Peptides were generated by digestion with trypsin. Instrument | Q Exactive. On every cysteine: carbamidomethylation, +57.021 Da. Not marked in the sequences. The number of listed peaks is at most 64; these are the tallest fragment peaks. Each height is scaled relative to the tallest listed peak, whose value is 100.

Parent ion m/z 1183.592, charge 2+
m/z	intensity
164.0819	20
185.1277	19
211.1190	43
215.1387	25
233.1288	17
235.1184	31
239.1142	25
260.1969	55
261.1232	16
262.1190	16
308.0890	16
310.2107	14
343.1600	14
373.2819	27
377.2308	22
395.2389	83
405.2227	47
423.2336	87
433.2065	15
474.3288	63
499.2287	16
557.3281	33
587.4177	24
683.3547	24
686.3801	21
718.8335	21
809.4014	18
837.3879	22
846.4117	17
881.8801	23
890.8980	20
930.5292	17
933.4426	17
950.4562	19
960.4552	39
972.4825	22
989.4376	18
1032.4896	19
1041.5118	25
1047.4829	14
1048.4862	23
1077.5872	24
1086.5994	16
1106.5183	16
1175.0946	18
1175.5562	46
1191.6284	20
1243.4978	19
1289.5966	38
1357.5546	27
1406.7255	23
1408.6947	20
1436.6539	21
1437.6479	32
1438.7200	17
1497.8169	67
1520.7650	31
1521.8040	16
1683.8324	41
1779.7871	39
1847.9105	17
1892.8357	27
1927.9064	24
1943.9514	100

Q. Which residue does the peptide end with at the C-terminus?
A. K (lysine).

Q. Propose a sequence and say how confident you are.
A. AITHPYYNSQNFNNDITLLK
Reliability: high
Other possibilities: nothing close

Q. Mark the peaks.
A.
185.1277: b2
211.1190: internal-TH-CO
215.1387: internal-IT
233.1288: internal-PY-CO
235.1184: internal-HP
239.1142: internal-TH
260.1969: y2
261.1232: internal-PY
262.1190: internal-NF
343.1600: internal-NDI
373.2819: y3
395.2389: a4
405.2227: b4-H2O
423.2336: b4
474.3288: y4
499.2287: internal-THPY
587.4177: y5
683.3547: b6
718.8335: b12^2+
846.4117: b7
881.8801: b15-NH3^2+
930.5292: y8
960.4552: b8
972.4825: y16^2+
1032.4896: y17-NH3^2+
1047.4829: b9
1077.5872: y9
1175.0946: p-NH3^2+
1175.5562: b10
1191.6284: y10
1289.5966: b11
1406.7255: y12
1436.6539: b12
1437.6479: b12 isotope
1520.7650: y13
1683.8324: y14
1779.7871: b15
1892.8357: b16
1943.9514: y16

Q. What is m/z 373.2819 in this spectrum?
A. m/z 373.2819, ion y3, the last 3 residues (LLK), charge 1+.